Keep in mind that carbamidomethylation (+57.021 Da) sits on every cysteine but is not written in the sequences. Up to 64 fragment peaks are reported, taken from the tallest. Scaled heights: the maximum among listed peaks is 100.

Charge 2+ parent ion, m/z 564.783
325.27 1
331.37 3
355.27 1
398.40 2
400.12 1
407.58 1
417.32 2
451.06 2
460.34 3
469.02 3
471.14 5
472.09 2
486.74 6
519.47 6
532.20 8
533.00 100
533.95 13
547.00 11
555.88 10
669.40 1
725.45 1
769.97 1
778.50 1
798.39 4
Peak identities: y2 331.37, y3 460.34, b6 669.40, b7 798.39, p-H2O²⁺ 555.88
Sequence: AVVHM(ox)DERR (prob. 90%)
Modified residues: oxidation on M5
Theoretical neutral mass: 1127.5506 Da
Backbone bonds with an ion: 2 of 8
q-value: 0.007
Protein: ATP-dependent DNA/RNA helicase DHX36 (DHX36, Q9H2U1)
Residues: 83-91
Organism: Homo sapiens
Measured neutral mass: 1127.551 Da
Stretches of unproven order: A1-D6

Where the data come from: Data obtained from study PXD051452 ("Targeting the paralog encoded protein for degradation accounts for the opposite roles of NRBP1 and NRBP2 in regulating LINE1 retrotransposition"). Sample organism: Homo sapiens. Conditions of this sample: strain: MCF-7; material: cells; extract: immunoprecipitate, in-gel trypsin digest. Peptides were produced with trypsin as the protease. Low-resolution MS/MS; allow 0.5 m/z on fragment masses.